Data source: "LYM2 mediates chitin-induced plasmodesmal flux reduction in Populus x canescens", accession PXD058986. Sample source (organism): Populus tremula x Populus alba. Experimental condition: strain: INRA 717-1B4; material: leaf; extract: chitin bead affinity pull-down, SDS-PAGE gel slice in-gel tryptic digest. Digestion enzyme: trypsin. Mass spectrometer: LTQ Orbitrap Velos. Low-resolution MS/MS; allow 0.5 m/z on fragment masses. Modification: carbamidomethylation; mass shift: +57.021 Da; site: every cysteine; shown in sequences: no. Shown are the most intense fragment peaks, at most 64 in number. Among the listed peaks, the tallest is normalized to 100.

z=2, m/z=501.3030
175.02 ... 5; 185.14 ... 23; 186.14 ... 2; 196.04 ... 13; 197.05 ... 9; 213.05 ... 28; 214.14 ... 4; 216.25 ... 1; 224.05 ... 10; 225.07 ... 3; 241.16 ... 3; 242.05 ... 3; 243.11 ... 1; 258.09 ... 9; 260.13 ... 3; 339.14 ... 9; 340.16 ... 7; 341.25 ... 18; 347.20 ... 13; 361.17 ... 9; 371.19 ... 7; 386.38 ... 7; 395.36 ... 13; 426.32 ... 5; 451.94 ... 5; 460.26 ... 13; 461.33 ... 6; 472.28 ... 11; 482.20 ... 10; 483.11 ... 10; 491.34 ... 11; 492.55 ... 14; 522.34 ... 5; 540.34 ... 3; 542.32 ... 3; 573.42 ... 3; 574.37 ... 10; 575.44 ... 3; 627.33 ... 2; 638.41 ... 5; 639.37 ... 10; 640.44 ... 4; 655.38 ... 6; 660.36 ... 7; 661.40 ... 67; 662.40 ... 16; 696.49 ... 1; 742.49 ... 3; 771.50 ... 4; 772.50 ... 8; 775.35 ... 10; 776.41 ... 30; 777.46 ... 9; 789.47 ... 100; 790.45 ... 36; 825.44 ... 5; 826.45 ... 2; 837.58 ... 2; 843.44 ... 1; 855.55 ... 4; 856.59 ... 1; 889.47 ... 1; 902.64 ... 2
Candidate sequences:
  VLQSNISLK	very high, 99%
Modified residues: none; Chemical formula: C44H80N12O14; Intensity explained: 61%; Bond coverage: 8 of 8; Neutral mass: 1000.591 Da; Residues the ladder does not order: none
Peak annotations: a_2 = 185.14 | b_2 = 213.05 | y_2 = 260.13 | b_3 = 341.25 | y_3 = 347.20 | y_7^2 = 395.36 | y_8^2 = 451.94 | y_4 = 460.26 | precursor-H2O^2 = 492.55 | b_5 = 542.32 | y_5 = 574.37 | y_5 M+1 = 575.44 | b_6-NH3 = 638.41 | b_6 = 655.38 | y_6 = 661.40 | y_6 M+1 = 662.40 | b_7 = 742.49 | y_7-H2O = 771.50 | y_7-NH3 = 772.50 | y_7 = 789.47 | y_7 M+1 = 790.45 | b_8 = 855.55 | b_8 M+1 = 856.59